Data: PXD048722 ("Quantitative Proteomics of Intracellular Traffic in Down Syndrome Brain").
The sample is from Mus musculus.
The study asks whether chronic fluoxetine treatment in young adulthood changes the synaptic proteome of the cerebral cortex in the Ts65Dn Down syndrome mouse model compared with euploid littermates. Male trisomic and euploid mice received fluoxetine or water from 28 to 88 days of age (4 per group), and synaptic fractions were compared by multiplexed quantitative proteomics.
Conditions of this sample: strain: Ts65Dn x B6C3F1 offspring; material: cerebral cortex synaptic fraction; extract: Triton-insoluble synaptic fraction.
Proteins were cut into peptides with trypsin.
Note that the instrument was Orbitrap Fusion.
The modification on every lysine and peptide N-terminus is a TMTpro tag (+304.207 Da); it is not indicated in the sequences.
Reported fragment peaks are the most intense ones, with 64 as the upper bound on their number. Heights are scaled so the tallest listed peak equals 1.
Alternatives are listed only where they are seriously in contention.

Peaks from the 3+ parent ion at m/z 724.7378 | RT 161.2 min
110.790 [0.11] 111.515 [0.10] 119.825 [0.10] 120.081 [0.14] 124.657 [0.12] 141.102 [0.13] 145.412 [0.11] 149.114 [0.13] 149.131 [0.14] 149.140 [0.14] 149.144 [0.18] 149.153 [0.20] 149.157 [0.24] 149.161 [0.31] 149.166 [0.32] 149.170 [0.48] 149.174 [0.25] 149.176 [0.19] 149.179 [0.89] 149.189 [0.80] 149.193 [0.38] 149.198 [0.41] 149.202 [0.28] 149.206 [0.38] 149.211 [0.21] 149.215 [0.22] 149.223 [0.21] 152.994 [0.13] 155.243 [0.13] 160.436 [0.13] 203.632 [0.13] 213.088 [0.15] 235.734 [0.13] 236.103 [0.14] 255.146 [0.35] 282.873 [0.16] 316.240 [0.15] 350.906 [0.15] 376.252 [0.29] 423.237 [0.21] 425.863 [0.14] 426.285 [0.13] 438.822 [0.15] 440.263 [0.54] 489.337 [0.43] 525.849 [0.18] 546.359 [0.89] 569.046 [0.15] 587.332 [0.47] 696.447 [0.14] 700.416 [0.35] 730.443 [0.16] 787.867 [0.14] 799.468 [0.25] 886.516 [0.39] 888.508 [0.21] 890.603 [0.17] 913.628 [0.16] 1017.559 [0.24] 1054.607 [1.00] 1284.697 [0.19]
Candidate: ALGPSSAETPASVLFPAPR
Confidence in the match: 99%
Mods: only the fixed ones
Elemental formula: C92[13C]7H159N23[15N]2O29
Calculated monoisotopic mass: 2171.1911 Da
Explained intensity: 37%
Bond coverage: 11 of 18
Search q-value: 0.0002
Protein match: General receptor for phosphoinositides 1-associated scaffold protein (Tamalin, Q9JJA9)
Neutral mass: 2171.192 Da
Annotated peaks:
110.790 [0.11] [unknown] 111.515 [0.10] [unknown] 119.825 [0.10] [unknown] 120.081 [0.14] [imm(F)] 124.657 [0.12] [unknown] 141.102 [0.13] [unknown] 145.412 [0.11] [unknown] 149.114 [0.13] [unknown] 149.131 [0.14] [unknown] 149.140 [0.14] [unknown] 149.144 [0.18] [unknown] 149.153 [0.20] [unknown] 149.157 [0.24] [unknown] 149.161 [0.31] [unknown] 149.166 [0.32] [unknown] 149.170 [0.48] [unknown] 149.174 [0.25] [unknown] 149.176 [0.19] [unknown] 149.179 [0.89] [unknown] 149.189 [0.80] [unknown] 149.193 [0.38] [unknown] 149.198 [0.41] [unknown] 149.202 [0.28] [unknown] 149.206 [0.38] [unknown] 149.211 [0.21] [unknown] 149.215 [0.22] [unknown] 149.223 [0.21] [unknown] 152.994 [0.13] [unknown] 155.243 [0.13] [unknown] 160.436 [0.13] [unknown] 203.632 [0.13] [unknown] 213.088 [0.15] [unknown] 235.734 [0.13] [unknown] 236.103 [0.14] [unknown] 255.146 [0.35] [y2-NH3] 282.873 [0.16] [unknown] 316.240 [0.15] [unknown] 350.906 [0.15] [unknown] 376.252 [0.29] [b1] 423.237 [0.21] [y4-NH3] 425.863 [0.14] [unknown] 426.285 [0.13] [unknown] 438.822 [0.15] [unknown] 440.263 [0.54] [y4] 489.337 [0.43] [b2] 525.849 [0.18] [unknown] 546.359 [0.89] [b3] 569.046 [0.15] [unknown] 587.332 [0.47] [y5] 696.447 [0.14] [unknown] 700.416 [0.35] [y6] 730.443 [0.16] [b5] 787.867 [0.14] [unknown] 799.468 [0.25] [unknown] 886.516 [0.39] [y8] 888.508 [0.21] [b7] 890.603 [0.17] [unknown] 913.628 [0.16] [unknown] 1017.559 [0.24] [b8] 1054.607 [1.00] [y10] 1284.697 [0.19] [y12]